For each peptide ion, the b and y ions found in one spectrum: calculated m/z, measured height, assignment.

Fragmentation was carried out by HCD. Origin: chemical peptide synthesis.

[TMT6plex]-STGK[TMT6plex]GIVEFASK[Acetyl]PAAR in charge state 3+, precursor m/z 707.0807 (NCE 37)
1287.71[19] y12
1117.60[26] y10
1018.53[46] y9
973.06[31] b15++
902.02[18] y15++
889.49[56] y8
853.50[14] b12++
851.50[12] y14++
768.45[45] b11++
742.42[48] y7
724.93[49] b10++
689.41[52] b9++
671.38[33] y6
615.88[100] b8++
584.35[22] y5
551.36[51] b7++
501.82[77] b6++
475.27[11] b3
445.28[36] b5++
418.25[14] b2
416.77[12] b4++
414.25[70] y4
317.20[35] b1
246.16[12] y2
175.12[86] y1

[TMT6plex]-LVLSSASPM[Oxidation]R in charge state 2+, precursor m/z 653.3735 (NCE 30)
963.49[31] y9
887.54[72] b7
864.42[29] y8
800.51[18] b6
751.34[19] y7
729.47[14] b5
664.31[10] y6
642.44[20] b4
577.28[8] y5
555.41[52] b3
506.24[6] y4
442.32[84] b2
419.21[10] y3
343.25[100] b1
175.12[42] y1

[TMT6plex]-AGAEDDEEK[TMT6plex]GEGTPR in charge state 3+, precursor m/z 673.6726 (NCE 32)
1046.45[3] b8
922.95[6] b14++
917.40[3] b7
874.42[12] b13++
859.91[8] y14++
831.39[2] y13++
823.90[5] b12++
795.88[13] y12++
795.39[19] b11++
788.36[19] b6
731.35[6] y11++
730.87[3] b10++
702.36[6] b9++
673.34[100] b5
616.33[41] y9++
558.31[4] b4
551.81[8] y8++
487.29[9] y7++
430.24[11] y4
429.27[2] b3
358.23[1] b2
301.21[4] b1
272.17[4] y2
175.12[3] y1

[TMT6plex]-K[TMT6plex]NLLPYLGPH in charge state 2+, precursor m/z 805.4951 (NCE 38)
1357.86[5] b8
1300.84[6] b7
1187.76[17] b6
1024.69[4] b5
927.64[65] b4
814.56[58] b3
701.47[41] b2
683.35[23] y6
679.43[14] b8++
650.92[9] b7++
594.38[38] b6++
587.43[23] b1
586.30[4] y5
512.85[14] b5++
423.24[21] y4
310.15[54] y3
253.13[61] y2
156.08[100] y1

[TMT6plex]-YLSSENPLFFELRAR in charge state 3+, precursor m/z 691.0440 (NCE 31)
1556.78[4] b11
1280.67[2] b9
1148.66[5] y9
1133.60[11] b8
1051.60[4] y8
1020.52[1] b7
949.01[17] b14++
938.52[27] y7
923.47[100] b6
913.49[14] b13++
839.95[20] y14++
809.42[45] b5
791.45[21] y6
783.41[17] y13++
739.89[4] y12++
696.38[2] y11++
680.38[16] b4
644.38[8] y5
631.85[30] y10++
593.35[14] b3
574.83[27] y9++
515.34[7] y4
506.32[12] b2
469.76[9] y7++
402.26[3] y3
393.23[18] b1
322.70[2] y5++
258.17[38] y4++
246.16[8] y2
175.12[29] y1

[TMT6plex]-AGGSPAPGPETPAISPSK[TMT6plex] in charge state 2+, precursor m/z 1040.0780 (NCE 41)
1409.78[4] y12
1319.68[3] b13
1312.73[2] y11
1255.71[3] y10
1158.66[1] y9
1151.59[6] b11
1050.54[8] b10
1029.61[6] y8
928.57[40] y7
831.51[6] y6
824.45[17] b8
767.42[2] b7
760.48[14] y5
705.40[2] y12++
670.37[77] b6
647.39[79] y4
599.34[8] b5
560.36[100] y3
502.28[88] b4
463.31[13] y2
415.25[39] b3
376.28[39] y1
358.23[19] b2
301.21[26] b1

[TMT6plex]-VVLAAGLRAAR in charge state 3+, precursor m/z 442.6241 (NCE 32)
898.56[12] y9
785.47[12] y8
740.49[36] b6
714.44[28] y7
683.47[16] b5
612.43[84] b4
586.38[88] y5
576.38[36] b10++
541.39[92] b3
540.86[12] b9++
505.34[16] b8++
499.32[52] y10++
449.78[20] y9++
428.31[84] b2
357.72[12] y7++
329.24[40] b1
317.19[24] y3
175.12[100] y1

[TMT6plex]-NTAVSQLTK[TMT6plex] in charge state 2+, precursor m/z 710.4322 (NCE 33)
1044.59[18] b8
975.60[28] y7
943.54[27] b7
904.57[37] y6
830.46[37] b6
805.50[100] y5
718.47[25] y4
615.37[85] b4
590.41[41] y3
516.30[70] b3
488.31[10] y7++
477.32[50] y2
445.26[43] b2
376.28[74] y1
344.21[60] b1

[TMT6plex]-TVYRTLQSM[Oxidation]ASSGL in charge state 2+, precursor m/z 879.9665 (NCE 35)
1428.72[6] y13
1329.65[6] y12
1178.67[17] b8
1091.64[38] b7
963.58[30] b6
850.50[19] b5
814.42[34] b13++
785.91[26] b12++
749.45[21] b4
742.39[57] b11++
698.88[51] b10++
668.29[6] y7
663.36[72] b9++
593.35[38] b3
589.84[89] b8++
546.32[81] b7++
434.22[11] y5
430.29[68] b2
363.19[32] y4
331.22[100] b1
276.16[57] y3
189.12[100] y2
132.10[47] y1